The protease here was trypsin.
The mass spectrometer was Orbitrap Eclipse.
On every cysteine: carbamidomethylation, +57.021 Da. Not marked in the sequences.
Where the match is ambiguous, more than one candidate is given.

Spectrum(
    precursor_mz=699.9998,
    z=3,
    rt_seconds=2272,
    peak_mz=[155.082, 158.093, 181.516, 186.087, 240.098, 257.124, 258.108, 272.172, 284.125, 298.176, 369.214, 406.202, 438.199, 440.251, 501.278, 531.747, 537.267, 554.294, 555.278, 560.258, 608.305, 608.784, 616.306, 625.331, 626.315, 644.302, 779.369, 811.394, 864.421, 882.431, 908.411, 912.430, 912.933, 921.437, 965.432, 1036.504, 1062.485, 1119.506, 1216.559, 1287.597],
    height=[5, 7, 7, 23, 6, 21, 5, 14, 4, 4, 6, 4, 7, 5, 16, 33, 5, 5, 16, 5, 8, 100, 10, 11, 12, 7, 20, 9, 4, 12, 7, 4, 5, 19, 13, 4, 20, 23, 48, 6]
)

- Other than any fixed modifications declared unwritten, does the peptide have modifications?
  No, none.

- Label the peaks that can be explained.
  * 272.172 = y2 +PR
* 501.278 = y4 +TQ
* 616.306 = y5 +D
* 779.369 = y6 +Y
* 908.411 = y7 +E
* 965.432 = y8 +G
* 1062.485 = y9 +P
* 531.747 = y9++
* 1119.506 = y10 +G
* 560.258 = y10++
* 1216.559 = y11 +P
* 608.784 = y11++
* 1287.597 = y12 +A
* 644.302 = y12++
* 921.437 = y18++
* 186.087 = b2 +NA
* 257.124 = b3 +A
* 554.294 = b6 +PSL
* 625.331 = b7 +A
* 811.394 = b9 +AD
* 882.431 = b10 +A
* 1036.504 = b12 +PG
* 912.430 = y18-H2O++
* 240.098 = b3-NH3
* 537.267 = b6-NH3
* 608.305 = b7-NH3
* 864.421 = b10-H2O
* 158.093 = a2
* 155.082 = int. PG
* 258.108 = int. AAD
* 284.125 = int. DAP
* 298.176 = int. PSL
* 369.214 = int. APSL
* 438.199 = int. PGPGE
* 440.251 = int. PSLAA
* 555.278 = int. PSLAAD
* 912.933 = y18-H2O++ isotope

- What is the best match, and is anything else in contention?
  1. NAAPSLAADAPGPGEYDTQPR	99%

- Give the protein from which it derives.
  Uncharacterized protein (CHLRE_12g508100v5, A8IK96), residues 165 to 185.

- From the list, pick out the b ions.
  b2, b3, b6, b7, b9, b10 and b12.

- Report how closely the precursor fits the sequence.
  Referenced to the computed m/z of 699.9994, the error is +0.6 ppm.

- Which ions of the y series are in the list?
  y2, y4, y5, y6, y7, y8, y9, y10, y11, y12 and y18.